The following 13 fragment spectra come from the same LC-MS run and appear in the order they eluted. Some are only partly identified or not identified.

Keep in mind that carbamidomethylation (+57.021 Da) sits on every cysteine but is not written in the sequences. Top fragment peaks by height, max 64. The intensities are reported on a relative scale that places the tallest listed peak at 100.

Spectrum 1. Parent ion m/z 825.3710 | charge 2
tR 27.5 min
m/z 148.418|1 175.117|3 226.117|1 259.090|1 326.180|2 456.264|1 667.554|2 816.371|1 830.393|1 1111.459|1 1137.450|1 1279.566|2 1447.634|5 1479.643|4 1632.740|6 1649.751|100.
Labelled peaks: no assignments
Possible sequences: unassigned

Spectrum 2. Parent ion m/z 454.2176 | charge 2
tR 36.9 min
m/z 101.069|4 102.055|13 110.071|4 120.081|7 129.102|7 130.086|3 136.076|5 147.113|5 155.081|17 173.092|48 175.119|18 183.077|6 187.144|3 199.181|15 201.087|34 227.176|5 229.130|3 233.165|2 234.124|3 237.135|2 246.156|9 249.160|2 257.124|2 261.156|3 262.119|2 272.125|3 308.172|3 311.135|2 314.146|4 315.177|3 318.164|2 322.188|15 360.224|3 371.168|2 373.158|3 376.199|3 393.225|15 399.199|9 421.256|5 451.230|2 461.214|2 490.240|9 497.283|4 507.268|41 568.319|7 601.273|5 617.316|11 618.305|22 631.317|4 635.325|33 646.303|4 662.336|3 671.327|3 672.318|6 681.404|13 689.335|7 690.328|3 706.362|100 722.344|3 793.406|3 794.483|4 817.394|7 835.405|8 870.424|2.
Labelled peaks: no assignments
Possible sequences: unassigned
Part of the spectrum fits: AEAQNFAR, 2+, precursor 453.73. Ions: y1 175.119, b2 201.087, y2 246.156, b3 272.125, y3 393.225, y4 507.268, y5 635.325, y6 706.362, y7 835.405

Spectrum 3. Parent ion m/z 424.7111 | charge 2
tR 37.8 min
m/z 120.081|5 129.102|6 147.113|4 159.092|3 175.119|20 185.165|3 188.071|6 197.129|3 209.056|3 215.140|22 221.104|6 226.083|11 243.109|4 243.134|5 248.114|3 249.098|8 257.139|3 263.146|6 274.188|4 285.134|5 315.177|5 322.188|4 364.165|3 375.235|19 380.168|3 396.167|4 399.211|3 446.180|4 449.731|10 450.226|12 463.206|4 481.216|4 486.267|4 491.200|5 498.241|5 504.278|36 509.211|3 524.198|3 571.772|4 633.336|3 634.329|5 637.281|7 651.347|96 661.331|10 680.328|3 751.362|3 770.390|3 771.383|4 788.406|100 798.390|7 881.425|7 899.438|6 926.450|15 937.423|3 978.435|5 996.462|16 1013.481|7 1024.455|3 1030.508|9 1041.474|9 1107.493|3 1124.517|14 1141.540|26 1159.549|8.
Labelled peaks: no assignments
Possible sequences: no peptide assigned
Part of the spectrum fits: LENQHFETVR, 3+, precursor 424.88. Ions: y1 175.119, b2 243.134, y2 274.188, y3 375.235, y4 504.278, y5 651.347, y6 788.406, y8 1030.508, y9 1159.549

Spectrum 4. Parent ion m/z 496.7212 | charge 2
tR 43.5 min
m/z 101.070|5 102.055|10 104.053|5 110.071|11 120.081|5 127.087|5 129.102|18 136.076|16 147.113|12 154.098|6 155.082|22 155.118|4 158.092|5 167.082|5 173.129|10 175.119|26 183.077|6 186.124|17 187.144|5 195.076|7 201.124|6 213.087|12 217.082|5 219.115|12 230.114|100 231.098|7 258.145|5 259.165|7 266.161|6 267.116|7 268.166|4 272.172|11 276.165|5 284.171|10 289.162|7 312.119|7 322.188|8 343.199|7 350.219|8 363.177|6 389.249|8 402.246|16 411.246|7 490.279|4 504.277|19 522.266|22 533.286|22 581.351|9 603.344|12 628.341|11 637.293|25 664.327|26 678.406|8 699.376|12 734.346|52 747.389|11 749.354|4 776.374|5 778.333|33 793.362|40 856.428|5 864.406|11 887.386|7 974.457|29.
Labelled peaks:
- 175.119: y1 +R
- 322.188: y2 +F
- 522.266: y4 +AE
- 637.293: y5 +D
- 734.346: y6 +P
- 158.092: y1-NH3
- 102.055: a1
- 231.098: a2
- 120.081: F immonium
Possible sequences: {"EEPDAEFR": 0.90}
Chemical formula: C42H61N11O17
Intensity explained: 19%
Backbone bonds with an ion: 5 of 7
Likely co-fragmented peptide: QAEMMINR, 2+, precursor 496.74. Ions: y2 289.162, y3 402.246, y4 533.286, y5 664.327, y7 864.406

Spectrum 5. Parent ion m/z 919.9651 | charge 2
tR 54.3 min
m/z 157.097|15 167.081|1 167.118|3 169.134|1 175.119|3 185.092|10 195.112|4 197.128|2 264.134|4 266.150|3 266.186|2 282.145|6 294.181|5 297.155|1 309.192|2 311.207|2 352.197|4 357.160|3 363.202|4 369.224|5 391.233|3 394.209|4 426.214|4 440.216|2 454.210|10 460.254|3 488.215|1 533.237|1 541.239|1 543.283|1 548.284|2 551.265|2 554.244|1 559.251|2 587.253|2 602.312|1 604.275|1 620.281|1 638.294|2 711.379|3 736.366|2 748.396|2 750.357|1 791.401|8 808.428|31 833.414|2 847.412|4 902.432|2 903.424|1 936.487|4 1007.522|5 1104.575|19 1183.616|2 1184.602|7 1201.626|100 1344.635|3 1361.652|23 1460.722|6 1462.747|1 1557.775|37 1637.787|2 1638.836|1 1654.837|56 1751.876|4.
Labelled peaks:
- 1361.652: y11
- 1460.722: y12 +V
- 1557.775: y13 +P
- 1654.837: y14 +P
- 1751.876: y15 +P
- 185.092: b2 +SP
- 282.145: b3 +P
- 750.357: y6-H2O
- 1344.635: y11-NH3
- 1637.787: y14-NH3
- 167.081: b2-H2O
- 264.134: b3-H2O
- 460.254: b5-H2O
- 157.097: a2
- 294.181: internal PPV
- 391.233: internal PPPV
Possible sequences: {"SPPPVRDPPQEDITYK": 0.25}

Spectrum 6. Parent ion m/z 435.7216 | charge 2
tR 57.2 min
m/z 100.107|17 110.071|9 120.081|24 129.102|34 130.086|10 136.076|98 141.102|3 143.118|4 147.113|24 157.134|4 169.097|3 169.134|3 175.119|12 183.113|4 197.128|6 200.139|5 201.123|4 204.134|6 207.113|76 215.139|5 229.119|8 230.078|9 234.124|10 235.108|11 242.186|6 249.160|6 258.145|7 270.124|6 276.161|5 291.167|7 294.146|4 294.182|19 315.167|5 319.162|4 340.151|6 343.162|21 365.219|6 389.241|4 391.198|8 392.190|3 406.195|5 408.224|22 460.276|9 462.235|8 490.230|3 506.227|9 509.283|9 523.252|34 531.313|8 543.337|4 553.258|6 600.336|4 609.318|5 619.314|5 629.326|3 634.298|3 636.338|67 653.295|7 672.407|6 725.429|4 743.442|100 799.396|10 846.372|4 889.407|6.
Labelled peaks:
- 147.113: y1 +K
- 294.182: y2 +F
- 408.224: y3 +N
- 523.252: y4 +D
- 636.338: y5 +L
- 799.396: y6 +Y
- 235.108: b2 +AY
- 129.102: y1-H2O
- 130.086: y1-NH3
- 391.198: y3-NH3
- 506.227: y4-NH3
- 619.314: y5-NH3
- 207.113: a2
- 201.123: internal LD-CO
- 229.119: internal LD
- 230.078: internal DN
- 343.162: internal LDN
- 490.230: internal LDNF
- 120.081: F immonium
- 136.076: Y immonium
Possible sequences: {"AYLDNFK": 0.95}
Chemical formula: C41H59N9O12
Intensity explained: 59%
Backbone bonds with an ion: 6 of 6
From protein: Leukotriene A(4) hydrolase (g.14319, A0A1B6EZ69)
Protein positions: 412-418

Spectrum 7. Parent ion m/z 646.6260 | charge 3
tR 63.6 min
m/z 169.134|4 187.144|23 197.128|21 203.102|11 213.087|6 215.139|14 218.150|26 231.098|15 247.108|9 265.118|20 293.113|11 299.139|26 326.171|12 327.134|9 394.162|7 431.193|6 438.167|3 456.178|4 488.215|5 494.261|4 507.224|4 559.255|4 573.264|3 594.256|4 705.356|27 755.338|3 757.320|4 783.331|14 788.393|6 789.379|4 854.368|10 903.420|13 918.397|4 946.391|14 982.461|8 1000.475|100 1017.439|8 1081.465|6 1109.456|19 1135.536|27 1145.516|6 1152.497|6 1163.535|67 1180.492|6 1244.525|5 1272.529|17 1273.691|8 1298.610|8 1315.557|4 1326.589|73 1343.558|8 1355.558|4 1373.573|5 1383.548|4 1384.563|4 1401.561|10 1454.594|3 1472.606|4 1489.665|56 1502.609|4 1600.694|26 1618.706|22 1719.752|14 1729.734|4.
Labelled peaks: no assignments
Possible sequences: no confident match

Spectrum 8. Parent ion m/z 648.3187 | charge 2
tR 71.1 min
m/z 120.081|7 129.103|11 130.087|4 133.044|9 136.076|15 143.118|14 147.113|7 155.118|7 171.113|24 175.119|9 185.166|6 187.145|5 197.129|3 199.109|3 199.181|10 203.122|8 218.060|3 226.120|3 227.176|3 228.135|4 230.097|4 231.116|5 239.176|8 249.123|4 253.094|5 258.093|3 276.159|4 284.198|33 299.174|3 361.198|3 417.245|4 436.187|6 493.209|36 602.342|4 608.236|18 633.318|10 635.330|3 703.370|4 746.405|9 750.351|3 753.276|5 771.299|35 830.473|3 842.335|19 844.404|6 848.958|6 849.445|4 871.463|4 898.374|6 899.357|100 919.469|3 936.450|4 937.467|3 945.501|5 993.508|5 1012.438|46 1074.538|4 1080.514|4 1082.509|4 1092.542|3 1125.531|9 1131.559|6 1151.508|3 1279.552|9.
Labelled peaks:
- 147.113: y1 +K
- 1012.438: y8
- 1125.531: y9 +I
- 171.113: b2 +GL
- 284.198: b3 +I
- 129.103: y1-H2O
- 130.087: y1-NH3
- 143.118: a2
- 120.081: F immonium
Possible sequences: {"GLIDENTQMFK": 0.30}

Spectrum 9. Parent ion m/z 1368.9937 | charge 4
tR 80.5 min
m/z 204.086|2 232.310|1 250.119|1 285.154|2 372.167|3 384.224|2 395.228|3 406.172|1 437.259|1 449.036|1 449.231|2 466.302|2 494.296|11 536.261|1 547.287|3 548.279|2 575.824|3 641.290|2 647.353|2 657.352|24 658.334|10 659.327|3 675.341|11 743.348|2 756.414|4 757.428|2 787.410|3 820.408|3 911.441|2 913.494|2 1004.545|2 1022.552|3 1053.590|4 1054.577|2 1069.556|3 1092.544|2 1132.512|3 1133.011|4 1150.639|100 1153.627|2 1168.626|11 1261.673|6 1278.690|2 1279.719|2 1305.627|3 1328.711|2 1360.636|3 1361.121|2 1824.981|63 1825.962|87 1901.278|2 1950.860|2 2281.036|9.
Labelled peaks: no assignments
Possible sequences: no confident match

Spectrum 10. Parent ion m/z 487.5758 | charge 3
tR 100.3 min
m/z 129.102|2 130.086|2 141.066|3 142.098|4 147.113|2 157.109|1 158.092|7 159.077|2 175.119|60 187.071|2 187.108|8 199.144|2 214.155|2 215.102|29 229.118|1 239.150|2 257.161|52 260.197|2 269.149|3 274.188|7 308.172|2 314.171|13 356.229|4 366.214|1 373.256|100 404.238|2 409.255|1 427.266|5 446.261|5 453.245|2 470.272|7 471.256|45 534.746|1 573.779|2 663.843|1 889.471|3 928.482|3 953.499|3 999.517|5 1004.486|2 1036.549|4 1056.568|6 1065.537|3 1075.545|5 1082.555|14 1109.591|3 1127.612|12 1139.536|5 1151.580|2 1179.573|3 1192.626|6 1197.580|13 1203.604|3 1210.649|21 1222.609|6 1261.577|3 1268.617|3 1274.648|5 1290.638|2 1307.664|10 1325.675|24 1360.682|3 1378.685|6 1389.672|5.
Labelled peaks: no assignments
Possible sequences: no confident match

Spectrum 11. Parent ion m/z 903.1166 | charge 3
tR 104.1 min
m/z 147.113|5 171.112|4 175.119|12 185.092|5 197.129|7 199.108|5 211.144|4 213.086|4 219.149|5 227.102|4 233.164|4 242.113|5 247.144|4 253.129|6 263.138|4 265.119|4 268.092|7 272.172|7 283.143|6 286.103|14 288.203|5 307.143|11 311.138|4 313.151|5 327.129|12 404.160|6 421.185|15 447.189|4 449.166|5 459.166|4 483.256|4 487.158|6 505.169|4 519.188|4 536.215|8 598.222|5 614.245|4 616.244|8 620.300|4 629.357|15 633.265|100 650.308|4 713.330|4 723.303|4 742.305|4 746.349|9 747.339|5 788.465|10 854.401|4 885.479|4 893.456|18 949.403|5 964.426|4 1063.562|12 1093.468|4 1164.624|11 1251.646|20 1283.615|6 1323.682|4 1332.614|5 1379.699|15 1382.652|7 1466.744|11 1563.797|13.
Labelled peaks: no assignments
Possible sequences: not identified

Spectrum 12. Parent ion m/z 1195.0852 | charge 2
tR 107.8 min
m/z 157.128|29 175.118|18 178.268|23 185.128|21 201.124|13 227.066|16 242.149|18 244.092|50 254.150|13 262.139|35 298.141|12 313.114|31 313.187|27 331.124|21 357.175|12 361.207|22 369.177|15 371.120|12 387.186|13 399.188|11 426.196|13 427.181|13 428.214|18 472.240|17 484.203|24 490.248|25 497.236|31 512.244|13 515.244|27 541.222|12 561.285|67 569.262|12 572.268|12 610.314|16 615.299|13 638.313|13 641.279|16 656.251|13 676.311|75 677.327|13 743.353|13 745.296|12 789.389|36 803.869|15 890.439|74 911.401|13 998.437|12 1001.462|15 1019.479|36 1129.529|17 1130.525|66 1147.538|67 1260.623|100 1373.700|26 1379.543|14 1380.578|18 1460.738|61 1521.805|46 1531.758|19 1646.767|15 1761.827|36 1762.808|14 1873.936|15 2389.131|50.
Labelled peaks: no assignments
Possible sequences: no confident match

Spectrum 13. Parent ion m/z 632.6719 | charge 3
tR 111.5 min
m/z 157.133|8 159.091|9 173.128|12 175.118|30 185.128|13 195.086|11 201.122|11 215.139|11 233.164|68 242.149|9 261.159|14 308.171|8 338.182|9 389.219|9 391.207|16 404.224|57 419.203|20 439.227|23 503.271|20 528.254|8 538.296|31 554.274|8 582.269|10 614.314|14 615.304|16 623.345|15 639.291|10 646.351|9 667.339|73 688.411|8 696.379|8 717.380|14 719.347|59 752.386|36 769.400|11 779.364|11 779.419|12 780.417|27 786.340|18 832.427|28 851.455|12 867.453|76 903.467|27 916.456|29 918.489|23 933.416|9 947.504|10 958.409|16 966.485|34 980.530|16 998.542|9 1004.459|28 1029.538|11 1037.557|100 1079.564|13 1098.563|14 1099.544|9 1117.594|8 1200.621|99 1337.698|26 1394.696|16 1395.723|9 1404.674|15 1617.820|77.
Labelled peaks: no assignments
Possible sequences: no peptide assigned

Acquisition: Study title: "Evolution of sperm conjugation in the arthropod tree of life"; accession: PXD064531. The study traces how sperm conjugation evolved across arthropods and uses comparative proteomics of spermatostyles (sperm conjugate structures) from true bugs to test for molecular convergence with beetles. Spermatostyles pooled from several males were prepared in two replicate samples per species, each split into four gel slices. Sample conditions: organism: Cuerna striata; material: spermatostyles (pooled from several males); extract: SDS-PAGE gel slice, in-gel tryptic digest; fraction: gel slice 3. Digestion enzyme: trypsin. Data were collected on Orbitrap Fusion Lumos.